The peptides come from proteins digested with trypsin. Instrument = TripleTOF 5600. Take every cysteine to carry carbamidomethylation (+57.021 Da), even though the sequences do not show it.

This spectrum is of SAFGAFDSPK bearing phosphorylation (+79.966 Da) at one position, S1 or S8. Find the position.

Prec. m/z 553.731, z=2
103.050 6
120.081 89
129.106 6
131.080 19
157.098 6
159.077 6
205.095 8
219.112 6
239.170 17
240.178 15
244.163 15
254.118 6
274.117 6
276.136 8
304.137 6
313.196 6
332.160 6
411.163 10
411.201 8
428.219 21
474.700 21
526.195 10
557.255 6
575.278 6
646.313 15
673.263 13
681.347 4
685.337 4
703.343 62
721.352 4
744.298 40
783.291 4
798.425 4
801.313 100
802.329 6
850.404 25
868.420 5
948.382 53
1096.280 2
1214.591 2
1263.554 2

The modified residue is S8: SAFGAFDS[Phospho]PK. y6 at 744.298, y7 at 801.313 and y8 at 948.382 can be explained by S8 but not by S1.

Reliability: very strong
Interpreted peaks: 801.313 y7, 120.081 imm. F, 703.343 y7-98, 948.382 y8, 744.298 y6, 850.404 y8-98, 428.219 y4-98, 474.700 y8(2+), 131.080 a2, 244.163 y2, 646.313 y6-98, 673.263 y5, 411.163 y3, 526.195 y4, 276.136 int. AFG, 575.278 y5-98, 159.077 b2, 219.112 int. AF